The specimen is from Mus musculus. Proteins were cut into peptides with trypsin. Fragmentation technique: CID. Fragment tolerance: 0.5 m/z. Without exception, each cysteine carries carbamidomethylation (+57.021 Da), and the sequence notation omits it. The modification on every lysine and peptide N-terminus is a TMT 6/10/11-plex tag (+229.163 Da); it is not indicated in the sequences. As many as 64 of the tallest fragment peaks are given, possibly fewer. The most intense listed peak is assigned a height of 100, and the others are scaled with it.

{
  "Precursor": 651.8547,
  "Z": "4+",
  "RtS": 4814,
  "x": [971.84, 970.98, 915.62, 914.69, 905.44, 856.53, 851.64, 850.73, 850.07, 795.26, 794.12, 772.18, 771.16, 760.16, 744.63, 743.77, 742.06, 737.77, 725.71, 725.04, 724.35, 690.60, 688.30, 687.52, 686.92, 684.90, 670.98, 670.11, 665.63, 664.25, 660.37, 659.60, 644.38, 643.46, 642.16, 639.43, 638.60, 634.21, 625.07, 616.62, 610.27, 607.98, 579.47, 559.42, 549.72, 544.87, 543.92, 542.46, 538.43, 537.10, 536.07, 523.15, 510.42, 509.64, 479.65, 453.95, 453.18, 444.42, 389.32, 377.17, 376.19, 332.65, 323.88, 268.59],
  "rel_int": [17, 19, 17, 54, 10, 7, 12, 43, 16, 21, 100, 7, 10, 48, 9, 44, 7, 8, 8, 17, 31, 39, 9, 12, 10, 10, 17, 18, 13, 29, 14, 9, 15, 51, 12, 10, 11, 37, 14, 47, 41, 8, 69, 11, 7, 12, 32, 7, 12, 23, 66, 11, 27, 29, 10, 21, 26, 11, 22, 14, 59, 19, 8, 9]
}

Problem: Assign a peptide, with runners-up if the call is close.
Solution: VEVITGEEAESNVLQIQCK, probability 99%

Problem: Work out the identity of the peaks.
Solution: y2 2+ at 268.59, y3 2+ at 332.65, y1 at 376.19, y1 M+1 at 377.17, y4 2+ at 389.32, y2 at 536.07, y2 M+1 at 537.10, y7 2+ at 559.42, b9 2+ at 579.47, y3 at 664.25, b11 2+ at 687.52, y10 2+ at 724.35, y11 2+ at 760.16, b13 2+ at 794.12, b14 2+ at 850.73, y5 at 905.44, b15 2+ at 914.69, b16 2+ at 970.98